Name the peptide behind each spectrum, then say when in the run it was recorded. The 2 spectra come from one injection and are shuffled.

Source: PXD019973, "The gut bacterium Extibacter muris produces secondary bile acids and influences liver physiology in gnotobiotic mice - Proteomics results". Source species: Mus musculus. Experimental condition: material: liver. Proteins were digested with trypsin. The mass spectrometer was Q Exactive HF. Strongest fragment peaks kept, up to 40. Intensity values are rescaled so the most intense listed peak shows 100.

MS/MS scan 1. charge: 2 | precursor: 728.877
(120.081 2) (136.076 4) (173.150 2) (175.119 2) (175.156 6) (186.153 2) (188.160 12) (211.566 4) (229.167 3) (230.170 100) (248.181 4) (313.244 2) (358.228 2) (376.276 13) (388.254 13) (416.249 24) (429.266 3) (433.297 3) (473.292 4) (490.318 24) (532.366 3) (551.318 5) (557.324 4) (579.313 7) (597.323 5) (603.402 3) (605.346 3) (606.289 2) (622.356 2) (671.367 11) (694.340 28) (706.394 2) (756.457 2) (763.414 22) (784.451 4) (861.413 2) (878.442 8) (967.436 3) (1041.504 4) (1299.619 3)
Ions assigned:
376.276 → y1 +K(tmt)
490.318 → y2 +N
605.346 → y3 +D
706.394 → y4 +T
763.414 → y5 +G
878.442 → y6 +N(deam)
1041.504 → y7 +Y
416.249 → b1 +(tmt)-W
579.313 → b2 +Y
694.340 → b3 +N(deam)
967.436 → b6 +GTD
473.292 → y2-NH3
861.413 → y6-NH3
388.254 → a1
551.318 → a2
136.076 → Imm-Y
230.170 → intact tag
Possible sequences:
#1 (tmt)-WYN(deam)GTDNK(tmt) | 0.99
RT (min): 58.9

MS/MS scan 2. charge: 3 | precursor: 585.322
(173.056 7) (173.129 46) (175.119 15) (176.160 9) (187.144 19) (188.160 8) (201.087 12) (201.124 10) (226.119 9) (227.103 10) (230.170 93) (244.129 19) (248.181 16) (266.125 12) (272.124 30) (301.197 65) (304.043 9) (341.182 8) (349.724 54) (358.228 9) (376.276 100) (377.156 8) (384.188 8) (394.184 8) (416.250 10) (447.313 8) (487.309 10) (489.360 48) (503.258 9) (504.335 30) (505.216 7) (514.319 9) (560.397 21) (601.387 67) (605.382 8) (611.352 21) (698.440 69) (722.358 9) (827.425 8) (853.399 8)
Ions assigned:
376.276 → y1 +K(tmt)
489.360 → y2 +L
560.397 → y3 +A
201.124 → b2 +TV
722.358 → b6
853.399 → b7 +M
173.129 → a2
394.184 → int(QQH)
230.170 → intact tag
Possible sequences:
#1 TVQQHQMVNQALK(tmt) | 0.90
RT (min): 36.7